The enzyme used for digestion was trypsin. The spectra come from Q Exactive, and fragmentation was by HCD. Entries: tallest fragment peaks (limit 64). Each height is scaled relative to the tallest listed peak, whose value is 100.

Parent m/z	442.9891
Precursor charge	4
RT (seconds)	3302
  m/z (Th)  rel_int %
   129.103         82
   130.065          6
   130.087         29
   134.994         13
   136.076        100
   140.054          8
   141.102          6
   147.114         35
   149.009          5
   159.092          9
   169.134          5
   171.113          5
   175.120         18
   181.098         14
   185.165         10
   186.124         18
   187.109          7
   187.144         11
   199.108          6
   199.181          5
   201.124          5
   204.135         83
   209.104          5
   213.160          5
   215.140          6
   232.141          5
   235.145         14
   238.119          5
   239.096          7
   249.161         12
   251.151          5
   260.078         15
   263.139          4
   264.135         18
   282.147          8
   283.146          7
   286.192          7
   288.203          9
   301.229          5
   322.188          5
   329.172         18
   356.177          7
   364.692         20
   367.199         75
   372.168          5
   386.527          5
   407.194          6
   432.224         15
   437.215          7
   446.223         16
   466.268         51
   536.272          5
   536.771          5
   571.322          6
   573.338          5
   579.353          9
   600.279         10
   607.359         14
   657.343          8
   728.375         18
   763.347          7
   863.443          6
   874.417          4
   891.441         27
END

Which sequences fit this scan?
KYDLHAYPTTIVYGK
Match confidence: confident

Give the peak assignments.
- y1, 147.114
- y2, 204.135
- y3, 367.199
- y4, 466.268
- y5, 579.353
- b3, 407.194
- b5, 657.343
- b5^2+, 329.172
- b6, 728.375
- b6^2+, 364.692
- b7, 891.441
- b7^2+, 446.223
- y1-H2O, 129.103
- y1-NH3, 130.087
- y2-H2O, 186.124
- y2-NH3, 187.109
- b6-NH3^2+, 356.177
- b7-NH3, 874.417
- b7-H2O^2+, 437.215
- b9-H2O^2+, 536.272
- a7, 863.443
- internal PT-CO, 171.113
- internal PT-H2O, 181.098
- internal IV-CO, 185.165
- internal TI-CO, 187.144
- internal PT, 199.108
- internal HA, 209.104
- internal IV, 213.160
- internal TI, 215.140
- internal VY-CO, 235.145
- internal LH, 251.151
- internal VY, 263.139
- internal LHA, 322.188
- internal HAY, 372.168
- immonium Y, 136.076
- b9-H2O^2+ iso1, 536.771

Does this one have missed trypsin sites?
Count: 1. Location: after K1.

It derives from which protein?
Similar to thioredoxin-like protein (tlpA, Q1PWV9, Kuenenia stuttgartiensis), residues 125 to 139.

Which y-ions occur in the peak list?
y1, y2, y3, y4 and y5.